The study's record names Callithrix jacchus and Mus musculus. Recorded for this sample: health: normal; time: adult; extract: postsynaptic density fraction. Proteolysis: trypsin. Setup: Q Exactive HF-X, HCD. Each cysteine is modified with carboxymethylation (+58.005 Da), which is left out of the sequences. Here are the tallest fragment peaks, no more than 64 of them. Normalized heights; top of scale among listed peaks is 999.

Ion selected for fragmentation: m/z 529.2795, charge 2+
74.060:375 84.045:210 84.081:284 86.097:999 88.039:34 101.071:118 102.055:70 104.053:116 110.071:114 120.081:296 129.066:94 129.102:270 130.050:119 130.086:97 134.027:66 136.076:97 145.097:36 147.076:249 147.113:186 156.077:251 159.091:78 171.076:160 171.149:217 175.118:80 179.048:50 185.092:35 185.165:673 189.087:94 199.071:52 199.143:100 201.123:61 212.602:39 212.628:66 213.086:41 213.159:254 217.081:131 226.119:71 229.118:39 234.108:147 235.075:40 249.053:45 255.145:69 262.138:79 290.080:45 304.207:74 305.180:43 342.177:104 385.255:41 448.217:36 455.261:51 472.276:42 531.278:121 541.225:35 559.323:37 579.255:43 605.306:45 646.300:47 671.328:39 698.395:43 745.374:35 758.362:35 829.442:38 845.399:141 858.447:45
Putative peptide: VLSSSEISVH [0.95]
Precursor mass error: -0.7 ppm
Neutral mass: 1056.544 Da
Order not fixed by the main ion series: V1-L2, S4-E6
Fragment assignments: 84.05 = Imm-E-H2O; 86.10 = Imm-L/I; 102.06 = Imm-E; 110.07 = Imm-H; 156.08 = y1; 185.17 = a2; 213.16 = b2; 255.15 = y2; 342.18 = y3; 455.26 = y4; 758.36 = y7; 845.40 = y8